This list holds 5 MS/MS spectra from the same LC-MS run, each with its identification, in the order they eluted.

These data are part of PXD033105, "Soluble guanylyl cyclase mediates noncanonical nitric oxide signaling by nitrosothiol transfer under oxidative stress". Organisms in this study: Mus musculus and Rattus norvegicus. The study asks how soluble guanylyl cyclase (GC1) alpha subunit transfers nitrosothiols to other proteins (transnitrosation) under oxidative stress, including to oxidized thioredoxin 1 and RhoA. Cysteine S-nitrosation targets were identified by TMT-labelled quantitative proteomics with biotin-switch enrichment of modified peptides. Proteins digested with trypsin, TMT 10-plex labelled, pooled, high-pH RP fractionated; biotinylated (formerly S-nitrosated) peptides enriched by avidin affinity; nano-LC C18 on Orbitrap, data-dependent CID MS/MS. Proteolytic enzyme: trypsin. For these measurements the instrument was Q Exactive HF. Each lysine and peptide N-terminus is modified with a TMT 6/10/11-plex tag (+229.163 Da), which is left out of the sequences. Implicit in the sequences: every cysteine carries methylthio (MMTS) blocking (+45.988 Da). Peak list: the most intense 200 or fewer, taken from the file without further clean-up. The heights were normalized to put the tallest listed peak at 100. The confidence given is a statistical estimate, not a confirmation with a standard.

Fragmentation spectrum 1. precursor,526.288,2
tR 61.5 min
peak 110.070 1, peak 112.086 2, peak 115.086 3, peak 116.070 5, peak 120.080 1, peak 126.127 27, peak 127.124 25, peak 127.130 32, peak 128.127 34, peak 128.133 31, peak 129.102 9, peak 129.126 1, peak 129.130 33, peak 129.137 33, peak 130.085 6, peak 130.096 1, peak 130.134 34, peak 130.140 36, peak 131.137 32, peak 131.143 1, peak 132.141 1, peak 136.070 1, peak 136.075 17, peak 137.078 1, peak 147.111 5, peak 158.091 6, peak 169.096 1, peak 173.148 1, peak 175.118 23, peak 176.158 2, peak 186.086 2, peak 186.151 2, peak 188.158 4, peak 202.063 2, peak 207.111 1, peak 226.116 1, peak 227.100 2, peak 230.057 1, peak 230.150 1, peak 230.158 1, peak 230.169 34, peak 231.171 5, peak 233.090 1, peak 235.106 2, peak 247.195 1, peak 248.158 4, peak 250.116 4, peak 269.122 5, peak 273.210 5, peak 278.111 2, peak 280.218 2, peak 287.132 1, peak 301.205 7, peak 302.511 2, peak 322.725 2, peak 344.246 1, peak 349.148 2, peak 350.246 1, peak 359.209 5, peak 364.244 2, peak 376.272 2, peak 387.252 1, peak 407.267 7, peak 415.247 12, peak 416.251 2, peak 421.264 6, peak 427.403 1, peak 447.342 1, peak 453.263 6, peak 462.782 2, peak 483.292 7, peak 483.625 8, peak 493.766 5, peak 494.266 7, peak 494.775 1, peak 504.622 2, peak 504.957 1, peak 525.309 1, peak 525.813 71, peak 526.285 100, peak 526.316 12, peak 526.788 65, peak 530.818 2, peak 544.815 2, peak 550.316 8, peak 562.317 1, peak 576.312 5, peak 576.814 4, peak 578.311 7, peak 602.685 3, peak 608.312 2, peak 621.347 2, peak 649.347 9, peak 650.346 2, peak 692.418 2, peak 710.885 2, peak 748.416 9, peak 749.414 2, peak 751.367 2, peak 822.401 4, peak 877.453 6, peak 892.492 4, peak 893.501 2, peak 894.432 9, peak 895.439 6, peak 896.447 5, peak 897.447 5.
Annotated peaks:
175.118  y(1)
751.367  y(6)
301.205  b(1)
415.247  b(2)
578.311  b(3)
649.347  b(4)
748.416  b(5)
877.453  b(6)
158.091  y(1)-NH3
287.132  y(2)-NH3
273.210  a(1)
387.252  a(2)
550.316  a(3)
621.347  a(4)
526.285  precursor^2+
349.148  int(NYA)
112.086  imm(R-NH3)
136.075  imm(Y)
230.169  tag ion
126.127  tag reporter
127.124  tag reporter
127.130  tag reporter
128.127  tag reporter
128.133  tag reporter
129.126  tag reporter
129.130  tag reporter
129.137  tag reporter
130.134  tag reporter
130.140  tag reporter
131.137  tag reporter
131.143  tag reporter
132.141  tag reporter 13C
137.078  imm(Y) 13C
231.171  tag ion 13C
416.251  b(2) 13C
526.788  precursor^2+ 13C
650.346  b(4) 13C
749.414  b(5) 13C
Assignment: ANYAVER (good, 95%)
Mods: only the fixed ones | Molecular formula: C43[13C]4H75N12[15N]O14 | Order not fixed by the main ion series: none

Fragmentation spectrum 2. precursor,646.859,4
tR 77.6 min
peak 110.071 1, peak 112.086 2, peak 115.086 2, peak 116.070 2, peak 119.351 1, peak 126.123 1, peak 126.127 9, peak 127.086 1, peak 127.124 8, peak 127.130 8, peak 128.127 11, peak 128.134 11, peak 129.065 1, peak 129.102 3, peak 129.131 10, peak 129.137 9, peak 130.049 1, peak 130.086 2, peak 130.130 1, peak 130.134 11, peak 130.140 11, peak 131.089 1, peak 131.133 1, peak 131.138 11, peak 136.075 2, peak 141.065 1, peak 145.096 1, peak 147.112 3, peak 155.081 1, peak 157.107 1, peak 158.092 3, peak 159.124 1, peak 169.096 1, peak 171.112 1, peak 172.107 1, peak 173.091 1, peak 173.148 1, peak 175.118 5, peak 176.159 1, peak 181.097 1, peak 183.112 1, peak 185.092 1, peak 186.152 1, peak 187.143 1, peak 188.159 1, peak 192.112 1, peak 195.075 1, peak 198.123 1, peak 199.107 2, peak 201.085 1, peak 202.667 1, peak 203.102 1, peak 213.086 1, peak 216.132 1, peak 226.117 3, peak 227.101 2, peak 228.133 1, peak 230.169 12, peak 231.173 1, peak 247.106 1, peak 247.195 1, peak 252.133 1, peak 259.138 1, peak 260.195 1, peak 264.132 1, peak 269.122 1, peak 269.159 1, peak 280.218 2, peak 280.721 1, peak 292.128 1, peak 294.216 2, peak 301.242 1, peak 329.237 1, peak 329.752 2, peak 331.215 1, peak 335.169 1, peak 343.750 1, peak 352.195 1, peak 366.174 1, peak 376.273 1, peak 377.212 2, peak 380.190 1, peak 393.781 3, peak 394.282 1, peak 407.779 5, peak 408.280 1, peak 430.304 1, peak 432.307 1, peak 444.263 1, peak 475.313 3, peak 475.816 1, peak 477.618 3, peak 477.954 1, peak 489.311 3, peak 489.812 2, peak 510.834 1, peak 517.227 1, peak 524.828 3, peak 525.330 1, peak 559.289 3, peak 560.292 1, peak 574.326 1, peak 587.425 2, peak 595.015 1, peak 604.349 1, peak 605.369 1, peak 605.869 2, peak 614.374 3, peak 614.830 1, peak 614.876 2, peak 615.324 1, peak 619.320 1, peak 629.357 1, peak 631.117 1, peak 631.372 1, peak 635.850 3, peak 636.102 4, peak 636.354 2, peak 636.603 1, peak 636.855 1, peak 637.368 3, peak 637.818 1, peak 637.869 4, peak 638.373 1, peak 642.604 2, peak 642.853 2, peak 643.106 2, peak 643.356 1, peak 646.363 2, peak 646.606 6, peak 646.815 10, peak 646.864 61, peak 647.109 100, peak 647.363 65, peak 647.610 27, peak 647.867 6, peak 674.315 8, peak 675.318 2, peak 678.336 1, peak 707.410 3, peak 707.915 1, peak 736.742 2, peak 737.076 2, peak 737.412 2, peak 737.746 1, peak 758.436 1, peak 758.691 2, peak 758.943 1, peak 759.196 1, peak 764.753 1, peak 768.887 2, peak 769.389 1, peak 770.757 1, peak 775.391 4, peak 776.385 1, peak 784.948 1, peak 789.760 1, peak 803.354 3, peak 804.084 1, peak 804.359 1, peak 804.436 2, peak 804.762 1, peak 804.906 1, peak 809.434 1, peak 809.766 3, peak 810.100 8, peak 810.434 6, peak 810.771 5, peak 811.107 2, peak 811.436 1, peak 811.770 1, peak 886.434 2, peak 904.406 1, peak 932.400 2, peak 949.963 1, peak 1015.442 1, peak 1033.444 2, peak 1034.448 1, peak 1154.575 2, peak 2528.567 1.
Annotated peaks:
175.118  y(1)
377.212  y(3)
678.336  y(6)
775.391  y(7)
1154.575  y(11)
768.887  y(14)^2+
949.963  y(17)^2+
587.425  b(1)
294.216  b(1)^2+
343.750  b(2)^2+
407.779  b(3)^2+
489.311  b(4)^2+
524.828  b(5)^2+
637.869  b(7)^2+
477.618  b(8)^3+
736.742  b(16)^3+
157.107  y(1)-H2O
158.092  y(1)-NH3
259.138  y(2)-NH3
629.357  b(7)-NH3^2+
707.410  b(8)-NH3^2+
642.604  precursor-NH3^4+
252.133  int(PGP)
380.190  int(PGPQ)
112.086  imm(R-NH3)
136.075  imm(Y)
230.169  tag ion
126.123  tag reporter
126.127  tag reporter
127.124  tag reporter
127.130  tag reporter
128.127  tag reporter
128.134  tag reporter
129.131  tag reporter
129.137  tag reporter
130.130  tag reporter
130.134  tag reporter
130.140  tag reporter
131.133  tag reporter
131.138  tag reporter
231.173  tag ion 13C
408.280  b(3)^2+ 13C
477.954  b(8)^3+ 13C
489.812  b(4)^2+ 13C
525.330  b(5)^2+ 13C
638.373  b(7)^2+ 13C
642.853  precursor-NH3^4+ 13C
643.106  precursor-NH3^4+ 13C2
643.356  precursor-NH3^4+ 13C3
707.915  b(8)-NH3^2+ 13C
737.076  b(16)^3+ 13C
737.412  b(16)^3+ 13C2
737.746  b(16)^3+ 13C3
769.389  y(14)^2+ 13C
Assignment: KVQYAPERPGPQPTAETTR (firm, 99%)
Mods: only the fixed ones | Molecular formula: C108[13C]8H188N30[15N]2O34 | Order not fixed by the main ion series: P6-E7, P9-Q12, T14-E16

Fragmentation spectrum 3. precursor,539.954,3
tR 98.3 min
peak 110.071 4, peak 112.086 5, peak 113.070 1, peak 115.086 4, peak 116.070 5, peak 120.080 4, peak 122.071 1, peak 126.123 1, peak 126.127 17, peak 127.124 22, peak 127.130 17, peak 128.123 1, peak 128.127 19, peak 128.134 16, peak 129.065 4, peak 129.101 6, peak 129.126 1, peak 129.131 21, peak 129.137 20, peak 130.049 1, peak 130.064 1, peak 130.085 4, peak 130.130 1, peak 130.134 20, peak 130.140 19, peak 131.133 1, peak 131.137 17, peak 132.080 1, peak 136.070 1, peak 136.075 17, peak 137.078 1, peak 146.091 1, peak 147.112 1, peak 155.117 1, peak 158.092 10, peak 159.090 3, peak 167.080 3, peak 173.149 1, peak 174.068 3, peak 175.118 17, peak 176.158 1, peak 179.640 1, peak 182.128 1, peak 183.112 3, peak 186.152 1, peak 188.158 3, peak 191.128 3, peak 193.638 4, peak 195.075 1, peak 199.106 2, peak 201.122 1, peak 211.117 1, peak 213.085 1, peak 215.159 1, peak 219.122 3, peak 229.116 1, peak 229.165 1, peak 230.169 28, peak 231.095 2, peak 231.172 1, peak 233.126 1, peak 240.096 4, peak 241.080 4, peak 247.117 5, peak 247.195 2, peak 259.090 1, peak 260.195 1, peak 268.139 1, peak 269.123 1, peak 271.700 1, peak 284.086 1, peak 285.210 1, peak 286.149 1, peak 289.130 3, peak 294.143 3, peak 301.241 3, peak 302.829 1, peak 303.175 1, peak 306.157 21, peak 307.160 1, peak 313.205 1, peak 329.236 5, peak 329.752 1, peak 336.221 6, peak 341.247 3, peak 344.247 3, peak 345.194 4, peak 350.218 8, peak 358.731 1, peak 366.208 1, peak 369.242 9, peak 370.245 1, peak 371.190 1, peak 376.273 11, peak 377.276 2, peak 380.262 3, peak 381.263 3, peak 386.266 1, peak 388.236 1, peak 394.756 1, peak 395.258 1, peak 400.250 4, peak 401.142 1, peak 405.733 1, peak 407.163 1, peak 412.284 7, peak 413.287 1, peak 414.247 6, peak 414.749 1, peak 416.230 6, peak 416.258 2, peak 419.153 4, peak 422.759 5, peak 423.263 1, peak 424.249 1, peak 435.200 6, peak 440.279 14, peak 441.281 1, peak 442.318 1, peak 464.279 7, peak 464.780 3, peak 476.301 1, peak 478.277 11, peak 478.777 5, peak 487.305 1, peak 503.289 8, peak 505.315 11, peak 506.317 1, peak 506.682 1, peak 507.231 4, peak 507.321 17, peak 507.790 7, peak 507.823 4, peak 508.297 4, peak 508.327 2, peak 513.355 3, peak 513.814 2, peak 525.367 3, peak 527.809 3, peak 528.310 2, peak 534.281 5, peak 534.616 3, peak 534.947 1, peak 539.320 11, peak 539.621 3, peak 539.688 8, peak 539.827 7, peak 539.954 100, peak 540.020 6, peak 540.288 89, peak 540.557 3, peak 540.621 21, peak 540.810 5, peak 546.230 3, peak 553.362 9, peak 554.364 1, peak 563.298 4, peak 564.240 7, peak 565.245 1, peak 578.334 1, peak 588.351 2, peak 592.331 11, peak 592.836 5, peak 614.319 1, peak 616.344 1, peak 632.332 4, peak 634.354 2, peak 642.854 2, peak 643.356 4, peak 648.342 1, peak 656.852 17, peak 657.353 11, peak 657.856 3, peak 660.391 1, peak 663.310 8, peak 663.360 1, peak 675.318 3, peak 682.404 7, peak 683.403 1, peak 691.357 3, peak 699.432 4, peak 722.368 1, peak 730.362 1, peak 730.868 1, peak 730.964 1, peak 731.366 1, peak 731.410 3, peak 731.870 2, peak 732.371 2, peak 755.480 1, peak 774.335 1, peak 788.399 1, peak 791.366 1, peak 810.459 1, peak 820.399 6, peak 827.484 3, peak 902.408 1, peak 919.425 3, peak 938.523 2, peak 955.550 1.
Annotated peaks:
175.118  y(1)
306.157  y(2)
435.200  y(3)
564.240  y(4)
663.310  y(5)
791.366  y(6)
919.425  y(7)
386.266  b(1)
193.638  b(1)^2+
699.432  b(4)
350.218  b(4)^2+
827.484  b(5)
414.247  b(5)^2+
955.550  b(6)
478.277  b(6)^2+
527.809  b(7)^2+
592.331  b(8)^2+
656.852  b(9)^2+
722.368  b(10)^2+
158.092  y(1)-NH3
289.130  y(2)-NH3
546.230  y(4)-H2O
774.335  y(6)-NH3
440.279  b(2)-NH3
553.362  b(3)-NH3
682.404  b(4)-NH3
810.459  b(5)-NH3
405.733  b(5)-NH3^2+
938.523  b(6)-NH3
648.342  b(9)-NH3^2+
534.281  precursor-NH3^3+
539.954  precursor^3+
371.190  int(LEQ)
112.086  imm(R-NH3)
230.169  tag ion
126.123  tag reporter
126.127  tag reporter
127.124  tag reporter
127.130  tag reporter
128.123  tag reporter
128.127  tag reporter
128.134  tag reporter
129.126  tag reporter
129.131  tag reporter
129.137  tag reporter
130.130  tag reporter
130.134  tag reporter
130.140  tag reporter
131.133  tag reporter
131.137  tag reporter
231.172  tag ion 13C
307.160  y(2) 13C
414.749  b(5)^2+ 13C
441.281  b(2)-NH3 13C
478.777  b(6)^2+ 13C
528.310  b(7)^2+ 13C
534.616  precursor-NH3^3+ 13C
534.947  precursor-NH3^3+ 13C2
540.288  precursor^3+ 13C
540.621  precursor^3+ 13C2
554.364  b(3)-NH3 13C
565.245  y(4) 13C
592.836  b(8)^2+ 13C
657.353  b(9)^2+ 13C
657.856  b(9)^2+ 13C2
683.403  b(4)-NH3 13C
Assignment: RALEQQVEEMR (firm, 99%)
Mods: only the fixed ones | Molecular formula: C64[13C]4H117N20[15N]O22S | Order not fixed by the main ion series: A2-E4

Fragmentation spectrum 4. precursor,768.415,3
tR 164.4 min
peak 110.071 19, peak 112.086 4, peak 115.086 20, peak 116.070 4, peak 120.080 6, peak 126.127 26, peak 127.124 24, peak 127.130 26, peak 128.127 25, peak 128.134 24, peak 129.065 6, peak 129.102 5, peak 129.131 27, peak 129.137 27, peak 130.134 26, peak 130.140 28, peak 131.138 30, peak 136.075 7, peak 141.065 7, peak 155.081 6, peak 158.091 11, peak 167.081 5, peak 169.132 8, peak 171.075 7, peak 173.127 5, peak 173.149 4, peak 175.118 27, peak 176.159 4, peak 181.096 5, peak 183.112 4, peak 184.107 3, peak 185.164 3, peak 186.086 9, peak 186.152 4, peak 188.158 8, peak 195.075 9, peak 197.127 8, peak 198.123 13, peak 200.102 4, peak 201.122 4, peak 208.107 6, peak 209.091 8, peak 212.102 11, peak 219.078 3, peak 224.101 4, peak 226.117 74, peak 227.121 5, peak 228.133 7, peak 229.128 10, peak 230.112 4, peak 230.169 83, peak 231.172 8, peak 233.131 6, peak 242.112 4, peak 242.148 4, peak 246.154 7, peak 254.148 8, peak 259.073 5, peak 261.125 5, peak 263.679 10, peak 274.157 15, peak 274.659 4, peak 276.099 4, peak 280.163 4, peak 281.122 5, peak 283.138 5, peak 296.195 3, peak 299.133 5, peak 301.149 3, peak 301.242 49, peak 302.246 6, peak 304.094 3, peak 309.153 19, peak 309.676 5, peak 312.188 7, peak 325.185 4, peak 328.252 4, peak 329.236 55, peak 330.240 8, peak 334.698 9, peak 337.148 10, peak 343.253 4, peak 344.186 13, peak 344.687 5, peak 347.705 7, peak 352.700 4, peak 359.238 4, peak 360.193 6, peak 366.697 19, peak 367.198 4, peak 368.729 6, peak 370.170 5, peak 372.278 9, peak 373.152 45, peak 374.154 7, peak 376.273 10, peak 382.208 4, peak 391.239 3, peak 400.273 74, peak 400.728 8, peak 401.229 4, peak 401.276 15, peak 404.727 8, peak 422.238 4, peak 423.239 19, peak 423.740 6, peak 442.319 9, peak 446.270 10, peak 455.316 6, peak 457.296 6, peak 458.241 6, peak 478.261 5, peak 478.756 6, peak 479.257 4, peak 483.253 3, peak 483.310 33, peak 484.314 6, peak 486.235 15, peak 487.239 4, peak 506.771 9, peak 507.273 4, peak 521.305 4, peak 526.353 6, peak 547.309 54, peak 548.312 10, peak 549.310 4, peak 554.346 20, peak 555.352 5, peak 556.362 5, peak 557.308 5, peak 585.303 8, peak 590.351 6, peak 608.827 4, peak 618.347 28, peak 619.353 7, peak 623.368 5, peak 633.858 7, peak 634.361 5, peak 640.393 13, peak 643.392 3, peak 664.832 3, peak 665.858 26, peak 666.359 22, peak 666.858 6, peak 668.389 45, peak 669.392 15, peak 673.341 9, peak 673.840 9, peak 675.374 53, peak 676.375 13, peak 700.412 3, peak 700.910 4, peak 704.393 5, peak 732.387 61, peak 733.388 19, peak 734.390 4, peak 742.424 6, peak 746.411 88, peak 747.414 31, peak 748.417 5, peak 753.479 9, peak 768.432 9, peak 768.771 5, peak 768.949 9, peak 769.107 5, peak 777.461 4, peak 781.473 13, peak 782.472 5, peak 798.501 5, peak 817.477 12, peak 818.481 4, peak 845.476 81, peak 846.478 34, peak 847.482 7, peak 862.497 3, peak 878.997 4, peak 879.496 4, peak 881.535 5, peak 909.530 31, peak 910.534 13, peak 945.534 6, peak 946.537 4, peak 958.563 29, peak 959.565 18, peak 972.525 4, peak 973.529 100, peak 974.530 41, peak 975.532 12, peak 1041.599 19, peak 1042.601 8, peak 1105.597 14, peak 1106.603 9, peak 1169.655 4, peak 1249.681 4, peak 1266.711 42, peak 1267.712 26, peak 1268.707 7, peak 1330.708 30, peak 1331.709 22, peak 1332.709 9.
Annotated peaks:
175.118  y(1)
246.154  y(2)
359.238  y(3)
446.270  y(4)
675.374  y(7)
746.411  y(8)
423.239  y(9)^2+
958.563  y(10)
1105.597  y(11)
1330.708  y(13)
665.858  y(13)^2+
329.236  b(1)
400.273  b(2)
547.309  b(3)
618.347  b(4)
732.387  b(5)
845.476  b(6)
973.529  b(7)
158.091  y(1)-NH3
229.128  y(2)-NH3
1041.599  y(11)-CH4SO
1169.655  y(12)-CH4SO
1266.711  y(13)-CH4SO
633.858  y(13)-CH4SO^2+
483.310  b(3)-CH4SO
554.346  b(4)-CH4SO
668.389  b(5)-CH4SO
781.473  b(6)-CH4SO
909.530  b(7)-CH4SO
301.242  a(1)
372.278  a(2)
590.351  a(4)
704.393  a(5)
817.477  a(6)
945.534  a(7)
129.065  int(AG)
173.127  int(SI-CO)
183.112  int(SI-H2O)
186.086  int(AN)
198.123  int(QP-CO)
200.102  int(AGA)
201.122  int(SI)
212.102  int(GAT-H2O)
219.078  int(AM[Oxidation])
226.117  int(QP)
228.133  int(NI)
230.112  int(GAT)
233.131  int(M[Oxidation]L-CO)
242.148  int(IQ)
261.125  int(M[Oxidation]L)
276.099  int(QM[Oxidation])
301.149  int(AGAT)
360.193  int(M[Oxidation]LV)
373.152  int(PQM[Oxidation])
486.235  int(PQM[Oxidation]L)
585.303  int(PQM[Oxidation]LV)
112.086  imm(R-NH3)
230.169  tag ion
126.127  tag reporter
127.124  tag reporter
127.130  tag reporter
128.127  tag reporter
128.134  tag reporter
129.131  tag reporter
129.137  tag reporter
130.134  tag reporter
130.140  tag reporter
131.138  tag reporter
227.121  int(QP) 13C
231.172  tag ion 13C
302.246  a(1) 13C
330.240  b(1) 13C
374.154  int(PQM[Oxidation]) 13C
401.276  b(2) 13C
423.740  y(9)^2+ 13C
484.314  b(3)-CH4SO 13C
487.239  int(PQM[Oxidation]L) 13C
548.312  b(3) 13C
555.352  b(4)-CH4SO 13C
619.353  b(4) 13C
634.361  y(13)-CH4SO^2+ 13C
666.359  y(13)^2+ 13C
666.858  y(13)^2+ 13C2
669.392  b(5)-CH4SO 13C
676.375  y(7) 13C
733.388  b(5) 13C
734.390  b(5) 13C2
747.414  y(8) 13C
748.417  y(8) 13C2
782.472  b(6)-CH4SO 13C
818.481  a(6) 13C
846.478  b(6) 13C
847.482  b(6) 13C2
910.534  b(7)-CH4SO 13C
946.537  a(7) 13C
959.565  y(10) 13C
974.530  b(7) 13C
975.532  b(7) 13C2
1042.601  y(11)-CH4SO 13C
1106.603  y(11) 13C
1267.712  y(13)-CH4SO 13C
1268.707  y(13)-CH4SO 13C2
1331.709  y(13) 13C
1332.709  y(13) 13C2
Assignment: VAM[Oxidation]ANIQPQM[Oxidation]LVAGATSIAR (good, 95%)
Mods: oxidation on M3 and oxidation on M10 | Molecular formula: C95[13C]4H172N27[15N]O30S2 | Order not fixed by the main ion series: P8-Q9, G14-T16

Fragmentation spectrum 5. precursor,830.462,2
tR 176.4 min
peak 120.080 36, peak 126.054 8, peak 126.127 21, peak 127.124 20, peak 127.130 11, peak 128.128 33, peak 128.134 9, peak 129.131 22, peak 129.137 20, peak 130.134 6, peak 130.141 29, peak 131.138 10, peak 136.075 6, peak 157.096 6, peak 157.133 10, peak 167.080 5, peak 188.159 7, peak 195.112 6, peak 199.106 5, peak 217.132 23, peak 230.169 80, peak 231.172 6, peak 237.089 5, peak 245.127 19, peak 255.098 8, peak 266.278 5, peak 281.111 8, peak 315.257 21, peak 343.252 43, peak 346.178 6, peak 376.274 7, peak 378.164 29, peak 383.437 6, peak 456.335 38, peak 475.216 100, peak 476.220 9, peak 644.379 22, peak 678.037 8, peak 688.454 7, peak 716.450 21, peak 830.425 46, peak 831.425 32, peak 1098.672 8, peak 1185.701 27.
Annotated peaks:
281.111  y(2)
378.164  y(3)
475.216  y(4)
343.252  b(1)
456.335  b(2)
716.450  b(4)
1098.672  b(8)
1185.701  b(9)
315.257  a(1)
688.454  a(4)
195.112  int(PP)
199.106  int(PT)
217.132  int(PF-CO)
245.127  int(PF)
120.080  imm(F)
136.075  imm(Y)
230.169  tag ion
126.127  tag reporter
127.124  tag reporter
127.130  tag reporter
128.128  tag reporter
128.134  tag reporter
129.131  tag reporter
129.137  tag reporter
130.134  tag reporter
130.141  tag reporter
131.138  tag reporter
231.172  tag ion 13C
476.220  y(4) 13C
Assignment: LLPYPTLASPPFD (firm, 99%)
Mods: only the fixed ones | Molecular formula: C78[13C]4H123N14[15N]O21 | Order not fixed by the main ion series: P3-Y4, P5-A8, F12-D13